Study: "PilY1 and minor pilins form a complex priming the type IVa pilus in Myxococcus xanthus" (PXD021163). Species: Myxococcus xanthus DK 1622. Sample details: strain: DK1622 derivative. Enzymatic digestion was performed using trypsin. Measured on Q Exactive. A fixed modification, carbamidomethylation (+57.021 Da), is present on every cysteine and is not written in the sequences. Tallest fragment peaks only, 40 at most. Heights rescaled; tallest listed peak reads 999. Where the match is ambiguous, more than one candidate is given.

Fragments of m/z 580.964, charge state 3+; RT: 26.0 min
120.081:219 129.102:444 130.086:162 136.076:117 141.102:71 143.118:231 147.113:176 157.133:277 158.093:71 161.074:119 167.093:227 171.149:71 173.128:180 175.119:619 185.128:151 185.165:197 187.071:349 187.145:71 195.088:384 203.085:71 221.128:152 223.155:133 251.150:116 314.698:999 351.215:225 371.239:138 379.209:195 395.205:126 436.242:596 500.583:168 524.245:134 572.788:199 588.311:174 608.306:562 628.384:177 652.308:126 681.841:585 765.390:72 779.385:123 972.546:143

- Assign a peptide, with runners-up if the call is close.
  ALGHFASADGADTRPVR
Confidence in the match: 0.99

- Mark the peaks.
  175.119: y1
371.239: y3
628.384: y5
314.698: y5^2+
436.242: y8^2+
572.788: y11^2+
608.306: y12^2+
681.841: y13^2+
500.583: y14^3+
185.128: b2
379.209: b4
158.093: y1-NH3
157.133: a2
351.215: a4
167.093: int. GH-CO
187.071: int. AD
195.088: int. GH
120.081: Imm-F